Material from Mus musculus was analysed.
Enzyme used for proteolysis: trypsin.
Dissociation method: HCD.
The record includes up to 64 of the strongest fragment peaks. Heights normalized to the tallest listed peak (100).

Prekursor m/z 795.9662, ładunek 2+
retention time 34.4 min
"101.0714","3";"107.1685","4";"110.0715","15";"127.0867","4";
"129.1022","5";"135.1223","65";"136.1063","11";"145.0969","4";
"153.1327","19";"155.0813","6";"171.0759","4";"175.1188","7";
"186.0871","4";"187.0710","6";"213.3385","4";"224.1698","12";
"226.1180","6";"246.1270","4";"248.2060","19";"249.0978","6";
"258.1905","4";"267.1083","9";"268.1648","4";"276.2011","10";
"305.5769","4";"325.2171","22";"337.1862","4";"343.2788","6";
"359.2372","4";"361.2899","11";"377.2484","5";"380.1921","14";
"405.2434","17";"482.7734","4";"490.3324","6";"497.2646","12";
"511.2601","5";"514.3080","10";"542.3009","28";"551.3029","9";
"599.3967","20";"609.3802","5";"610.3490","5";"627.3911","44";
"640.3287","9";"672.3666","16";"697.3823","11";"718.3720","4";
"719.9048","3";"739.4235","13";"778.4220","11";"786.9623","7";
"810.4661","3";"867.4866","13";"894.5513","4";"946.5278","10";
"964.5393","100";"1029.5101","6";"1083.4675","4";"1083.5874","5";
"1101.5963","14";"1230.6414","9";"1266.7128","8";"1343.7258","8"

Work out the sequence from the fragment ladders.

Taking the precursor at m/z 795.9662 with its charge of 2+, we get a neutral mass of 1589.918 Da.

y ladder (C-terminus first), start = water + proton (19.018):
y1 153.1327: +134.1149 = K(+6.02)
y2 224.1698: +71.0371 = A
y3 325.2171: +101.0473 = T
y5 497.2646: +172.0475 = tentatively D + G, order unknown
y6 610.3490: +113.0844 = L/I
y7 697.3823: +87.0333 = S
y8 810.4661: +113.0838 = L/I
y9 867.4866: +57.0205 = G
y10 964.5393: +97.0527 = P
y11 1101.5963: +137.0570 = H
y12 1230.6414: +129.0451 = E
y13 1343.7258: +113.0844 = L/I
From the last y ion to the whole peptide (MH+): 247.20 = a stretch of undetermined residues

b series, N-terminal residue first, counted from a proton (1.007):
b(n) 248.2060: +247.1987 = a stretch of undetermined residues
b(n) 361.2899: +113.0839 = L/I
b(n) 490.3324: +129.0425 = E
b(n) 627.3911: +137.0587 = H
b(n) 894.5513: +267.1602 = a stretch of undetermined residues
b(n) 1266.7128: +372.1615 = tentatively W + W
Remaining mass between the last b ion and MH+ - H2O: 306.20 = a stretch of undetermined residues

Reading, N- to C-terminus: {247.1987}LEHPGLSL{172.0475}TAK[Label:13C(6)] (unresolved stretches are given as masses). Any L could be I.

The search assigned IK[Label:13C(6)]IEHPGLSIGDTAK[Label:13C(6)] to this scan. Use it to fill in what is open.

IK[Label:13C(6)] accounts for the 247.1987 gap (calc. 247.199).
GD accounts for the 172.0475 gap (calc. 172.048).
The peptide's calculated mass is 1589.918 Da.

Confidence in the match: 99%
Peaks accounted for:
153.1327  y1
224.1698  y2
325.2171  y3
497.2646  y5
610.3490  y6
697.3823  y7
810.4661  y8
867.4866  y9
964.5393  y10
482.7734  y10++
1101.5963  y11
551.3029  y11++
1230.6414  y12
1343.7258  y13
672.3666  y13++
739.4235  y14++
248.2060  b2
361.2899  b3
490.3324  b4
627.3911  b5
894.5513  b8
1266.7128  b12
719.9048  b14++
135.1223  y1-H2O
136.1063  y1-NH3
946.5278  y10-H2O
1083.5874  y11-H2O
542.3009  y11-H2O++
343.2788  b3-H2O
609.3802  b5-H2O
599.3967  a5
786.9623  precursor-H2O++
127.0867  PG-CO internal
155.0813  PG internal
249.0978  EH-H2O internal
267.1083  EH internal
268.1648  PGL internal
359.2372  K[Label:13C(6)]IE-H2O internal
377.2484  K[Label:13C(6)]IE internal
380.1921  IEH internal
514.3080  K[Label:13C(6)]IEH internal
110.0715  imm H